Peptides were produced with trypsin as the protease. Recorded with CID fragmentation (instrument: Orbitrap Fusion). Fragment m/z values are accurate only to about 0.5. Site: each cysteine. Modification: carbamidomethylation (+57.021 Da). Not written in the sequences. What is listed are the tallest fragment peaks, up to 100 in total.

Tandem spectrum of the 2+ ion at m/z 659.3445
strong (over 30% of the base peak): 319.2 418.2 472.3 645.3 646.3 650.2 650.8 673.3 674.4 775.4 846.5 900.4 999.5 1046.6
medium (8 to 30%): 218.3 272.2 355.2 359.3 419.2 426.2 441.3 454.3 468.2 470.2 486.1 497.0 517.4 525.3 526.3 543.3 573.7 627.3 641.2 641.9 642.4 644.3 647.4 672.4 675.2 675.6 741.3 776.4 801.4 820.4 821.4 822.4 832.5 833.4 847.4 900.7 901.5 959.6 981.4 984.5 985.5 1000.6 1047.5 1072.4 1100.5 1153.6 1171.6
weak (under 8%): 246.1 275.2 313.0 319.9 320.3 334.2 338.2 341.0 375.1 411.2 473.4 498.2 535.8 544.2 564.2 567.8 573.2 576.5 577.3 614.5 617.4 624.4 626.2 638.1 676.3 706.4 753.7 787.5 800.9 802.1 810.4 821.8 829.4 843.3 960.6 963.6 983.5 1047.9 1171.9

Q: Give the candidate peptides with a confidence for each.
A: GDVSLAEEVVTAK, 99%

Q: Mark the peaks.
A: y2 (218.3), b3 (272.2), y3 (319.2), b4 (359.3), y4 (418.2), y4 isotope (419.2), b5-H2O (454.3), b5 (472.3), b5 isotope (473.4), y5 (517.4), b6-H2O (525.3), b6 (543.3), b6 isotope (544.2), precursor-H2O²⁺ (650.8), b7 (672.4), y7 (775.4), y7 isotope (776.4), b8 (801.4), y8 (846.5), y8 isotope (847.4), b9 (900.4), y9 (959.6), y9 isotope (960.6), b10-H2O (981.4), b10 (999.5), b10 isotope (1000.6), y10 (1046.6), y10 isotope (1047.5), b11 (1100.5), b12-H2O (1153.6), b12 (1171.6)

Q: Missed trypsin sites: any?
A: No site was missed.

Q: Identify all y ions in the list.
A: y2, y3, y4, y5, y7, y8, y9 and y10.